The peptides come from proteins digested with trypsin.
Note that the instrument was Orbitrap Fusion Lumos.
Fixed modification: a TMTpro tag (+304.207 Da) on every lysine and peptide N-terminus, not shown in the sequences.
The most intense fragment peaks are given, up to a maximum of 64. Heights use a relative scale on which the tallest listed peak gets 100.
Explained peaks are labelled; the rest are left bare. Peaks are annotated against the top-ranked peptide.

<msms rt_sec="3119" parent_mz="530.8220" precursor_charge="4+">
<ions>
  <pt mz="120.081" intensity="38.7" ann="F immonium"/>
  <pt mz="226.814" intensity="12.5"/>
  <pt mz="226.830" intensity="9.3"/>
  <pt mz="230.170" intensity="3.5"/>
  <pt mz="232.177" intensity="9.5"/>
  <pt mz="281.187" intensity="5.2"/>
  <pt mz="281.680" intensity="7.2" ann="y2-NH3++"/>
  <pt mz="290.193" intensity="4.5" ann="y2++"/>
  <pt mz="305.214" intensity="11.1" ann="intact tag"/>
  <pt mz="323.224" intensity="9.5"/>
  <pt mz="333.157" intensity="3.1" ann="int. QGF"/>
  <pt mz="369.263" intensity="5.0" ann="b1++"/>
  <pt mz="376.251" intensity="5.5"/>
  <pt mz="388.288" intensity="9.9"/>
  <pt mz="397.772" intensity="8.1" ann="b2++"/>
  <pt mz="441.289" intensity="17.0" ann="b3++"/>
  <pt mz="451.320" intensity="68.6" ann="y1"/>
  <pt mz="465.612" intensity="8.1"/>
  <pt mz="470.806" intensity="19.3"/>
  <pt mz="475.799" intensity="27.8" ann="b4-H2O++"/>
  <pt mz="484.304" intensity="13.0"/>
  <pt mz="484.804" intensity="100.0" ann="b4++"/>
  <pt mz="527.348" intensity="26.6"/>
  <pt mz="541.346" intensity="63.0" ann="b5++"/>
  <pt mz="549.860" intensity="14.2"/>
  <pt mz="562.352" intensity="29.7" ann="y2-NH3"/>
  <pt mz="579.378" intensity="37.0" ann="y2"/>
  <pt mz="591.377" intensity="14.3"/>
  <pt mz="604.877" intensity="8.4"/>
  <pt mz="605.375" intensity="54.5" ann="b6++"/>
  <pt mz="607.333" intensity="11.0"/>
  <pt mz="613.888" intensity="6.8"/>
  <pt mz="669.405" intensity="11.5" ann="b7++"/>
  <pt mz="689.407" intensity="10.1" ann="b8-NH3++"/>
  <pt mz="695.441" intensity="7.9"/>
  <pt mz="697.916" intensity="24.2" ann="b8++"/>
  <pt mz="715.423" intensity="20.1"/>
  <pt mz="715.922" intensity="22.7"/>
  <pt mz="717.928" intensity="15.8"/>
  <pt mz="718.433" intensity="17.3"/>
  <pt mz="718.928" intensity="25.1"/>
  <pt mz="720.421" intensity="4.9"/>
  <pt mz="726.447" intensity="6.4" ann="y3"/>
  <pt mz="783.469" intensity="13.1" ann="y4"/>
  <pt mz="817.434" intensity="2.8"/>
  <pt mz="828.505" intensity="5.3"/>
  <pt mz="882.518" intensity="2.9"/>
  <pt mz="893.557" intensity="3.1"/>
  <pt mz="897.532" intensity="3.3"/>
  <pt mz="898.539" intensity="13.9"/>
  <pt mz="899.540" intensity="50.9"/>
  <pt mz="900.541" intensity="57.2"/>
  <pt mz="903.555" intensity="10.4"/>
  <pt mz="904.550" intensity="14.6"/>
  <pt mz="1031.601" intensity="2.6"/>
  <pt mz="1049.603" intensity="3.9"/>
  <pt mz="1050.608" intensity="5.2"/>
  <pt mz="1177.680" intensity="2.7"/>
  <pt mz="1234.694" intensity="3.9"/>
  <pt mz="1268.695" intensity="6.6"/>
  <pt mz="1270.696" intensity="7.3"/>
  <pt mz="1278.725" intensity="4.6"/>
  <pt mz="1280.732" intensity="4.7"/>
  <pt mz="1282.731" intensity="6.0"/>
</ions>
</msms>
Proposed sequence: KGSSLQQGFQK (confidence 99%)
Calculated mass: 2119.2571 Da
Explained intensity: 51%
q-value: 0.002
Order not shown by the fragments: none